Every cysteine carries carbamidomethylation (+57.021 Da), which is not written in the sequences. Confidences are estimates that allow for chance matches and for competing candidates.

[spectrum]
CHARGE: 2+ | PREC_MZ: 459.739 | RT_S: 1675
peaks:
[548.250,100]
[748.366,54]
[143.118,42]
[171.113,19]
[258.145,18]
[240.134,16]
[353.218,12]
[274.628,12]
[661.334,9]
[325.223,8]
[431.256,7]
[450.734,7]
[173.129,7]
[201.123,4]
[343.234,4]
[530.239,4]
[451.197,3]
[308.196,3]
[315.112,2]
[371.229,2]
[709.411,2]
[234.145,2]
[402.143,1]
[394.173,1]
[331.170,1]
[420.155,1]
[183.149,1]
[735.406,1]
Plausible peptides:
#1 GISLPGCSK (prob. 0.99)
Molecular formula: C38H67N11O13S | Calculated mass: 917.4641 Da | Intensity explained: 93% | Cleavages seen: 6 of 8 | Neutral mass: 917.463 Da | Stretches of unproven order: G1-I2, S8-K9
Peak annotations:
mz,ion
234.145,y2
394.173,y3
451.197,y4
548.250,y5
274.628,y5^2
661.334,y6
331.170,y6^2
748.366,y7
171.113,b2
258.145,b3
371.229,b4
530.239,y5-H2O
240.134,b3-H2O
353.218,b4-H2O
143.118,a2
343.234,a4
450.734,parent-H2O^2
173.129,IS-CO internal
201.123,IS internal
315.112,PGC internal
402.143,PGCS internal

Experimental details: Sample details: run type: standard. MS/MS fragmentation: HCD. The sample consists of synthetic peptides.